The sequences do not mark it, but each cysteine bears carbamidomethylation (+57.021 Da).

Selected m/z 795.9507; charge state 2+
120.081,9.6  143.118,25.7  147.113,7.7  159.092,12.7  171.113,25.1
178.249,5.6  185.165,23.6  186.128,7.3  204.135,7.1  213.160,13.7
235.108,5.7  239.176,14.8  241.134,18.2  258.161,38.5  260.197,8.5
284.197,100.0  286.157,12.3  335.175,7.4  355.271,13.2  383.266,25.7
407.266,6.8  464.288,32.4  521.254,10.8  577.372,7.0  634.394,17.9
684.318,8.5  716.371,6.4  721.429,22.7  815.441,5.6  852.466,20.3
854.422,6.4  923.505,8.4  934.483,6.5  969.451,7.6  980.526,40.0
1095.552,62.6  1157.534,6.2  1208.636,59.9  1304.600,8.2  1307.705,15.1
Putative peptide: GILVIDGAMSGIGFLK
Probability: 0.99
Chemical formula: C73H123N17O20S
Precursor error: +1.1 ppm
Backbone bonds with an ion: 14 of 15
Species: Moorella thermoacetica
Precursor neutral mass: 1589.887 Da
Residues whose order the peaks leave open: G1-I2
Fragment annotation:
147.113  y1
260.197  y2
407.266  y3
464.288  y4
577.372  y5
634.394  y6
721.429  y7
852.466  y8
923.505  y9
980.526  y10
1095.552  y11
1208.636  y12
1307.705  y13
171.113  b2
284.197  b3
383.266  b4
143.118  a2
355.271  a4
185.165  internal-LV-CO
213.160  internal-LV
120.081  imm. F

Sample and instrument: Organism of origin: Moorella thermoacetica ATCC 39073. Sample details: strain: ATCC 39073. The protease here was trypsin. Instrument: Orbitrap Fusion Lumos; fragmentation: HCD.